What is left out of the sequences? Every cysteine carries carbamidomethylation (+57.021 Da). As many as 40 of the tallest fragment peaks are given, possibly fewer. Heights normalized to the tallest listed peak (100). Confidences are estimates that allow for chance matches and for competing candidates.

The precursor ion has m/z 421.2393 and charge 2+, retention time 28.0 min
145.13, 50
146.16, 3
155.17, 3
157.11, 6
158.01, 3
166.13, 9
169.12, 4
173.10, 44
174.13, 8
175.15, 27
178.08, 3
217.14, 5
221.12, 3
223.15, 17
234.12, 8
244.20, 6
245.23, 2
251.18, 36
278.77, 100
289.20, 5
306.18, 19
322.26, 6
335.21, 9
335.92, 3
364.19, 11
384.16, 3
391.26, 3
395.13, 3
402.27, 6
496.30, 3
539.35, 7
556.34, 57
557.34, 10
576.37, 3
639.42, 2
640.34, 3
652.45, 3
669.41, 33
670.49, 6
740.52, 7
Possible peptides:
  TALHLMR | 99%
PTMs: none | Bond coverage: 5 of 6 | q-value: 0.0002 | Taxon: Mycolicibacterium smegmatis
Annotation:
145.13 a2+
155.17 b2-H2O+
157.11 y1-H2O+
173.10 b2+
175.15 y1+
278.77 y4++
289.20 y2-NH3+
306.18 y2+
335.21 y5++
402.27 y3-NH3+
539.35 y4-NH3+
556.34 y4+
557.34 y4+ isotope
639.42 a6+
652.45 y5-NH3+
669.41 y5+
670.49 y5+ isotope
740.52 y6+

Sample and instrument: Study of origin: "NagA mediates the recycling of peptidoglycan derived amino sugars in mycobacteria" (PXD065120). Organism: Mycolicibacterium smegmatis. Sample conditions: material: whole cells; medium: Middlebrook 7H9; time: mid-exponential phase (OD600 0.8); genotype: wild type. Protease: trypsin. The experiment used Orbitrap Fusion as its mass spectrometer. Fragments were measured at unit resolution, so match them within 0.5 m/z.